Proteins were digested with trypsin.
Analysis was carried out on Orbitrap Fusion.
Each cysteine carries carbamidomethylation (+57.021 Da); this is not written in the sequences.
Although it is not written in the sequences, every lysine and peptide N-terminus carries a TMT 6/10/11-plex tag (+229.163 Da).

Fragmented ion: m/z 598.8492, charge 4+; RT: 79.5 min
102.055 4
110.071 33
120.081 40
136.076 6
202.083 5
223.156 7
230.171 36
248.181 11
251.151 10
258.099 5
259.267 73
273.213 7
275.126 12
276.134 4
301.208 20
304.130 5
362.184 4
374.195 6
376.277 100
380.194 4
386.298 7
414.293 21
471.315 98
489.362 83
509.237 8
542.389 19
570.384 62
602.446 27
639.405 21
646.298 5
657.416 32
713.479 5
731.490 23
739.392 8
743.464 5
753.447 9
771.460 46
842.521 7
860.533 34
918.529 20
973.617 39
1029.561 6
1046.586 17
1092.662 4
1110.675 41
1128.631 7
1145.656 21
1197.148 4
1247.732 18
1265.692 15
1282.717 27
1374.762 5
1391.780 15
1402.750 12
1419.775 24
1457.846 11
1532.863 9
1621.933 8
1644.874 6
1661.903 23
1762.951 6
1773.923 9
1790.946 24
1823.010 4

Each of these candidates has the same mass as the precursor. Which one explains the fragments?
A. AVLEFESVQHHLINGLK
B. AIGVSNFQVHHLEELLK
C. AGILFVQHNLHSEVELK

AIGVSNFQVHHLEELLK, choice B.

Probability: 99%
Peak annotations: y1 (376.277); y2 (489.362); y3 (602.446); y4 (731.490); y5 (860.533); y6 (973.617); y7 (1110.675); y8 (1247.732); y11 (1621.933); y13 (1823.010); b1 (301.208); b2 (414.293); b3 (471.315); b4 (570.384); b5 (657.416); b6 (771.460); b7 (918.529); b8 (1046.586); b9 (1145.656); b10 (1282.717); b11 (1419.775); b12 (1532.863); b13 (1661.903); b14 (1790.946); y4-H2O (713.479); y5-H2O (842.521); y7-H2O (1092.662); y10-NH3 (1457.846); b5-H2O (639.405); b6-H2O (753.447); b8-NH3 (1029.561); b9-NH3 (1128.631); b10-NH3 (1265.692); b11-NH3 (1402.750); b13-NH3 (1644.874); b14-NH3 (1773.923); a1 (273.213); a2 (386.298); a4 (542.389); a6 (743.464); a11 (1391.780); a14 (1762.951); internal SN (202.083); internal HL-CO (223.156); internal HL (251.151); internal HH (275.126); internal FQ (276.134); internal HLE-H2O (362.184); internal VHH (374.195); internal HLE (380.194); internal HLEE (509.237); immonium E (102.055); immonium H (110.071); immonium F (120.081); whole tag (230.171)